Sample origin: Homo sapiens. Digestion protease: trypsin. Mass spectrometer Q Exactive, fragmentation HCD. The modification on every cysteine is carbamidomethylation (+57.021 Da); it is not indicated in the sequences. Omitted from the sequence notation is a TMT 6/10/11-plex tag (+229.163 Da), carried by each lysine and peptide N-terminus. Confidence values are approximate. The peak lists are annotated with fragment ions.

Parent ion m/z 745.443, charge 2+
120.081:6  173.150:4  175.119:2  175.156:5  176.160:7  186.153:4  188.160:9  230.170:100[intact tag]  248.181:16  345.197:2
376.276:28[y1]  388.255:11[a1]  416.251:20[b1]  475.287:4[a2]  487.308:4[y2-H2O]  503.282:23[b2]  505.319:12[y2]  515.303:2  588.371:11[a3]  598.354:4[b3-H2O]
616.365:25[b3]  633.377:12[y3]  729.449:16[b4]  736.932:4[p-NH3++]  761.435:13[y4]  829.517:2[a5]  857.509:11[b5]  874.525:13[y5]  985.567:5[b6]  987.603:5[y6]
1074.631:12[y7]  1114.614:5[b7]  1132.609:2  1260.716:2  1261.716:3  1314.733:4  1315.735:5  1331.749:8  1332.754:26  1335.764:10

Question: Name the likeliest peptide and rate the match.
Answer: {"WSLLQQQ[Deamidated]K": "99%"}

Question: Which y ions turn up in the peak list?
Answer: y1, y2, y3, y4, y5, y6 and y7.

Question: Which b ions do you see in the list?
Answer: b1, b2, b3, b4, b5, b6 and b7.